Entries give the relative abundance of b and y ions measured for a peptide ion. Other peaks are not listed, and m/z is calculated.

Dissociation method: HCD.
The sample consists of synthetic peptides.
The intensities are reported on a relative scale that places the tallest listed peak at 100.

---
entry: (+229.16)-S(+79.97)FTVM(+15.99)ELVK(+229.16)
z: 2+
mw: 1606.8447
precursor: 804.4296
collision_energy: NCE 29
ions:
  376.276: 100.0  # y1
  397.169: 61.0  # b1
  475.344: 36.0  # y2
  544.237: 5.0  # b2
  588.428: 25.0  # y3
  717.471: 19.0  # y4
  744.353: 15.0  # b4
  864.506: 27.0  # y5
  891.388: 5.0  # b5
  963.575: 10.0  # y6
  1020.431: 8.0  # b6
  1064.622: 10.0  # y7
  1133.515: 6.0  # b7
  1211.691: 17.0  # y8
  1232.583: 9.0  # b8

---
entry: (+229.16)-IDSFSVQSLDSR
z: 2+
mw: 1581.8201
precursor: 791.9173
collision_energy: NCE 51
ions:
  175.119: 50.0  # y1
  262.151: 100.0  # y2
  343.254: 19.0  # b1
  377.178: 2.0  # y3
  458.281: 60.0  # b2
  545.313: 37.0  # b3
  577.294: 2.0  # y5
  692.382: 17.0  # b4
  779.414: 15.0  # b5
  878.482: 2.0  # b6

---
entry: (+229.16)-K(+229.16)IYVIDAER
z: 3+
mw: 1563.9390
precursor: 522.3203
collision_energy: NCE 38
ions:
  175.119: 74.0  # y1
  294.218: 31.0  # b1(2+)
  304.162: 3.0  # y2
  350.760: 26.0  # b2(2+)
  375.199: 83.0  # y3
  432.291: 57.0  # b3(2+)
  481.826: 40.0  # b4(2+)
  490.226: 9.0  # y4
  538.368: 15.0  # b5(2+)
  587.428: 5.0  # b1
  595.881: 100.0  # b6(2+)
  603.310: 12.0  # y5
  631.400: 14.0  # b7(2+)
  695.921: 10.0  # b8(2+)
  700.512: 2.0  # b2
  702.378: 11.0  # y6
  863.576: 2.0  # b3
  865.441: 11.0  # y7
  962.644: 2.0  # b4
  978.525: 8.0  # y8

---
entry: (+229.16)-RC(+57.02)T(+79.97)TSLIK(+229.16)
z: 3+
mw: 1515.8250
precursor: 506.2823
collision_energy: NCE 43
ions:
  193.639: 13.0  # b1(2+)
  273.655: 6.0  # b2(2+)
  376.276: 100.0  # y1
  386.271: 8.0  # b1
  489.360: 61.0  # y2
  602.444: 20.0  # y3
  689.476: 12.0  # y4
  790.524: 7.0  # y5

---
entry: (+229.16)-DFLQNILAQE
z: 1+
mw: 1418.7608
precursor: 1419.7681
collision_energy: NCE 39
ions:
  345.197: 77.0  # b1
  492.266: 79.0  # b2
  605.350: 61.0  # b3
  733.408: 71.0  # b4
  847.451: 100.0  # b5
  960.535: 23.0  # b6
  1073.619: 8.0  # b7
  1144.656: 2.0  # b8

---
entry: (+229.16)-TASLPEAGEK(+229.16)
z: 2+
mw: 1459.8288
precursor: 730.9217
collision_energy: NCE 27
ions:
  331.218: 26.0  # b1
  376.276: 35.0  # y1
  402.255: 27.0  # b2
  430.240: 4.0  # y6(2+)
  489.287: 40.0  # b3
  562.340: 14.0  # y3
  602.371: 100.0  # b4
  633.377: 24.0  # y4
  762.419: 3.0  # y5
  828.466: 13.0  # b6
  859.472: 83.0  # y6
  899.504: 5.0  # b7
  972.556: 7.0  # y7
  1059.588: 9.0  # y8
  1085.568: 7.0  # b9
  1130.625: 8.0  # y9

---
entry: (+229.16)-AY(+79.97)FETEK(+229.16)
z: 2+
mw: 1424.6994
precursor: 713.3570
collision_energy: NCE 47
ions:
  301.207: 100.0  # b1
  376.276: 71.0  # y1
  505.318: 18.0  # y2
  544.237: 50.0  # b2
  606.366: 22.0  # y3
  691.305: 17.0  # b3
  735.409: 8.0  # y4
  820.348: 16.0  # b4
  882.477: 4.0  # y5

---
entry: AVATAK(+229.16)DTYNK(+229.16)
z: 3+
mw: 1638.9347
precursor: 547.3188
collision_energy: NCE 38
ions:
  171.113: 63.0  # b2
  242.150: 23.0  # b3
  376.276: 93.0  # y1
  490.319: 100.0  # y2
  613.861: 40.0  # y6(2+)
  649.379: 62.0  # y7(2+)
  653.382: 59.0  # y3
  699.903: 48.0  # y8(2+)
  735.422: 82.0  # y9(2+)
  754.430: 25.0  # y4
  869.457: 31.0  # y5

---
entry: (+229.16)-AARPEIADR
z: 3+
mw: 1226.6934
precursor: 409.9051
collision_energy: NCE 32
ions:
  175.119: 93.0  # y1
  264.676: 38.0  # b3(2+)
  290.146: 4.0  # y2
  301.207: 10.0  # b1
  313.203: 2.0  # b4(2+)
  350.685: 13.0  # y6(2+)
  361.183: 27.0  # y3
  372.244: 16.0  # b2
  377.724: 30.0  # b5(2+)
  434.266: 11.0  # b6(2+)
  464.254: 6.0  # y8(2+)
  469.785: 16.0  # b7(2+)
  474.267: 34.0  # y4
  527.298: 100.0  # b8(2+)
  603.310: 14.0  # y5
  700.362: 42.0  # y6

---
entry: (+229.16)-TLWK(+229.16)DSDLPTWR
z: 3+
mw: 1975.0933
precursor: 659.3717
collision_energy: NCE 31
ions:
  175.119: 15.0  # y1
  331.218: 6.0  # b1
  361.198: 1.0  # y2
  444.302: 5.0  # b2
  494.323: 5.0  # b4(2+)
  551.837: 35.0  # b5(2+)
  559.299: 6.0  # y4
  595.353: 3.0  # b6(2+)
  630.381: 2.0  # b3
  652.866: 100.0  # b7(2+)
  672.383: 55.0  # y5
  673.867: 3.0  # y9(2+)
  709.408: 19.0  # b8(2+)
  757.935: 2.0  # b9(2+)
  766.907: 7.0  # y10(2+)
  808.458: 15.0  # b10(2+)
  823.449: 8.0  # y11(2+)
  874.442: 24.0  # y7
  901.498: 8.0  # b11(2+)
  989.469: 3.0  # y8

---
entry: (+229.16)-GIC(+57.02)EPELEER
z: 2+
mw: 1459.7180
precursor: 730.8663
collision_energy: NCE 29
ions:
  175.119: 57.0  # y1
  287.192: 13.0  # b1
  304.162: 100.0  # y2
  400.276: 29.0  # b2
  433.204: 3.0  # y3
  546.288: 44.0  # y4
  560.306: 16.0  # b3
  689.349: 96.0  # b4
  772.384: 82.0  # y6
  901.426: 11.0  # y7
  915.444: 65.0  # b6
  1028.528: 25.0  # b7
  1061.457: 30.0  # y8
  1157.571: 87.0  # b8
  1174.541: 8.0  # y9
  1286.614: 43.0  # b9